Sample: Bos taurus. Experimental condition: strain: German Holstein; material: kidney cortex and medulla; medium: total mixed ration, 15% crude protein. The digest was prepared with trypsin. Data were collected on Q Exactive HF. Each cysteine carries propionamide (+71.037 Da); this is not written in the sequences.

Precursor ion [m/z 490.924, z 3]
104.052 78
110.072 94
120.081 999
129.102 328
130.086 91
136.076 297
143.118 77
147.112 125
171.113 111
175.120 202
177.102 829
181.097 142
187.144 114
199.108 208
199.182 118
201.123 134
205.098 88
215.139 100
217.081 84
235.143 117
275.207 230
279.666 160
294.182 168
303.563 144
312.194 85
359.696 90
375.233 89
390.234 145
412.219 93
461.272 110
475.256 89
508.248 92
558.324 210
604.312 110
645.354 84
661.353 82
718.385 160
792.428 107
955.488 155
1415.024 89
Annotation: Imm-F (120.081), y1-18 (129.102), y1-17 (130.086), Imm-Y (136.076), y1 (147.112), int(PT-28) (171.113), a2 (177.102), int(PT-18) (181.097), int(TI-28) (187.144), int(PT) (199.108), b2 (205.098), int(TI) (215.139), y2 (275.207), y5(2+) (279.666), int(PTI-18) (294.182), int(PTI) (312.194), y3 (390.234), int(PAN(+0.98)K) (412.219), y4 (461.272), int(PTIY) (475.256), y5 (558.324), y6 (645.354), y7 (792.428), y8 (955.488)
Leading candidate: GFPTIYFSPAN(+0.98)KK - 0.99
Formula: C71H103N15O19
Backbone bonds with an ion: 9 of 12
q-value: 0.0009
Organism: Bos taurus
Precursor neutral mass: 1469.750 Da
Order not shown by the fragments: G1-F2, P3-I5